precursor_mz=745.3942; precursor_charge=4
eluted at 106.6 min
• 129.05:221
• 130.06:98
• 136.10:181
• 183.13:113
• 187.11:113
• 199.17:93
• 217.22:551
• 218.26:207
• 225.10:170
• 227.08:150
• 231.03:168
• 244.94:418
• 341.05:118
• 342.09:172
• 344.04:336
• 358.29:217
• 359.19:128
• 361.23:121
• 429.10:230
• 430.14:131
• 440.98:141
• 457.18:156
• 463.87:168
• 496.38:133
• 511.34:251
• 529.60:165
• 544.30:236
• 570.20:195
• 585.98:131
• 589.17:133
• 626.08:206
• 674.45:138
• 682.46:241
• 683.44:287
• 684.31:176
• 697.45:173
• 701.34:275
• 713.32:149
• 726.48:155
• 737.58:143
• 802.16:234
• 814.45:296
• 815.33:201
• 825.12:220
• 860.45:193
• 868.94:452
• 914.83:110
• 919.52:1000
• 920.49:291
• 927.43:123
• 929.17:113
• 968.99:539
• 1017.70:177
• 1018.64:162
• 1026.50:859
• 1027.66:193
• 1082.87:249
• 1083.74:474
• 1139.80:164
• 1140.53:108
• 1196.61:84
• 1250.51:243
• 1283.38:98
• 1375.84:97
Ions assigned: 129.05 [y1-H2O]; 136.10 [imm. Y]; 217.22 [a2]; 227.08 [b2-H2O]; 244.94 [b2]; 358.29 [b3]; 511.34 [y4]; 544.30 [y9(2+)]; 570.20 [b5-H2O]; 626.08 [y5 or y10(2+)]; 682.46 [y11(2+)]; 701.34 [b6]; 814.45 [b7]; 815.33 [b7 iso1]; 868.94 [y14(2+)]; 919.52 [y15(2+)]; 927.43 [b8]; 968.99 [y16(2+)]; 1026.50 [y17(2+)]; 1082.87 [y18(2+)]; 1139.80 [y19(2+)]; 1196.61 [y20(2+)]; 1250.51 [y10]
Candidate: MLLTEILLDVTDEEIYYVAKDAHRK - 0.99
Mods: none | Chemical formula: C134H216N32O42S | Calculated monoisotopic mass: 2977.5471 Da | Mass error: +0.2 ppm | Measured neutral mass: 2977.548 Da | Stretches of unproven order: M1-L2, T4-E5, D12-E14, Y17-D21, A22-K25

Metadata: Organism: Mus musculus. Experimental condition: strain: Swiss; material: brain synaptic membrane fraction; time: postnatal day 15; extract: co-immunoprecipitation, on-bead tryptic digest. Peptides were produced with trypsin as the protease. Which instrument and fragmentation? Orbitrap Fusion and HCD. Fragments were measured at unit resolution, so match them within 0.5 m/z.